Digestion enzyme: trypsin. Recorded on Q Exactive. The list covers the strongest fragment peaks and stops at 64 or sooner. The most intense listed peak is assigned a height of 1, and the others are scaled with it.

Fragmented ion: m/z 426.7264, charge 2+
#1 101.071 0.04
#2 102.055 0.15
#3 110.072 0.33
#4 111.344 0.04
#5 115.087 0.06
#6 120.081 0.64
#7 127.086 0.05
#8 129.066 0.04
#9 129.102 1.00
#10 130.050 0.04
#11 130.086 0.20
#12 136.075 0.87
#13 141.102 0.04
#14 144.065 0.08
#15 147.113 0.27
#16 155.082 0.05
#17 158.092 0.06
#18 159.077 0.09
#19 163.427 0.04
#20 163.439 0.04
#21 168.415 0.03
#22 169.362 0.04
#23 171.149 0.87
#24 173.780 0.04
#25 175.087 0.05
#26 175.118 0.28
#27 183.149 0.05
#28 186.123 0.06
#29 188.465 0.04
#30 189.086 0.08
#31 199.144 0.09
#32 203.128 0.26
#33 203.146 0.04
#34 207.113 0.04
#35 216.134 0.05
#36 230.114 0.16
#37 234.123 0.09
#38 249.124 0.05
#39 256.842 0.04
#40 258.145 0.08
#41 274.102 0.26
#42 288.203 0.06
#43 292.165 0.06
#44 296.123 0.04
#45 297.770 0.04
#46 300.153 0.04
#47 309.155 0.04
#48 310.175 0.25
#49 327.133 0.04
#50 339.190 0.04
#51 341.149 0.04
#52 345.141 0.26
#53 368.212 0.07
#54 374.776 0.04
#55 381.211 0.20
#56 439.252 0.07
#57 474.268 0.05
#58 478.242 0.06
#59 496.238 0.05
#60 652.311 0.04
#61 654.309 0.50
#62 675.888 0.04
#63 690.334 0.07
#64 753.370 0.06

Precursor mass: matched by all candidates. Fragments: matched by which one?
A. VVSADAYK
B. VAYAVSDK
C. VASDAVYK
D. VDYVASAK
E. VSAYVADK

A (VVSADAYK). Matched b and y ions: 7 for A, 2 for B, 4 for C, 2 for D and 3 for E.

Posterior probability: 0.99
Peak assignments: 129.102 = y1-H2O | 171.149 = a2 | 136.075 = Imm-Y | 654.309 = y6 | 147.113 = y1 | 345.141 = internal SADA | 274.102 = internal SAD | 310.175 = y2 | 381.211 = y3 | 130.086 = y1-NH3 | 199.144 = b2 | 258.145 = internal VSA | 753.370 = y7 | 292.165 = y2-H2O | 496.238 = y4